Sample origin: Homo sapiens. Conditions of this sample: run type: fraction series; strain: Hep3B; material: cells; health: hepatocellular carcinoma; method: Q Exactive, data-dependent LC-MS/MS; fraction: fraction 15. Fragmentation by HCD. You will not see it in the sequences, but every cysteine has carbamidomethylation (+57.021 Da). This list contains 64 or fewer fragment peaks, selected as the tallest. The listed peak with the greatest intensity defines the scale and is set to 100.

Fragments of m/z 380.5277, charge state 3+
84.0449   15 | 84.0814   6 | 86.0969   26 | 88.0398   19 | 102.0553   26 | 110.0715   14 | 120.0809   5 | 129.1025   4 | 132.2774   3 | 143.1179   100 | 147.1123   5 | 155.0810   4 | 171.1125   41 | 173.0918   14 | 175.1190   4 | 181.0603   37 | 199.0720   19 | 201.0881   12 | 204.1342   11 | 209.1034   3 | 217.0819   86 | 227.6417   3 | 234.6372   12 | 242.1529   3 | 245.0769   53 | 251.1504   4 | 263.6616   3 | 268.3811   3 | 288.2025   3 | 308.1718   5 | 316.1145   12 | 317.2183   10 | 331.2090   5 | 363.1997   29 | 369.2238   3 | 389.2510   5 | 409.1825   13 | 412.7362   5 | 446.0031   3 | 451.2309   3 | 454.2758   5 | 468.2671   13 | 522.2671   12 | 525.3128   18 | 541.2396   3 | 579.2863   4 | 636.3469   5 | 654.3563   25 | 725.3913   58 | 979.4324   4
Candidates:
1) DEAVAEAHLGK | 99%
Chemical formula: C48H78N14O18 | Precursor mass error: -0.5 ppm | Share of listed intensity explained: 81% | Bond coverage: 9 of 10 | Protein's organism: Homo sapiens | Order taken from the database: D1-E2
Peak labels: 143.1179 -> int AV-CO; 217.0819 -> a2; 725.3913 -> y7; 245.0769 -> b2; 171.1125 -> int AV; 363.1997 -> y7²⁺; 86.0969 -> L/I immonium; 102.0553 -> E immonium; 654.3563 -> y6; 88.0398 -> a1; 525.3128 -> y5; 84.0449 -> E-H2O immonium; 110.0715 -> H immonium; 173.0918 -> int EA-CO; 409.1825 -> int AEAH; 316.1145 -> b3; 201.0881 -> int EA; 204.1342 -> y2; 317.2183 -> y3; 84.0814 -> K-NH3 immonium; 454.2758 -> y4; 412.7362 -> y8²⁺; 308.1718 -> int HLG; 147.1123 -> y1; 636.3469 -> y6-H2O; 251.1504 -> int HL; 129.1025 -> y1-H2O; 209.1034 -> int AH; 451.2309 -> int EAHL; 227.6417 -> y4²⁺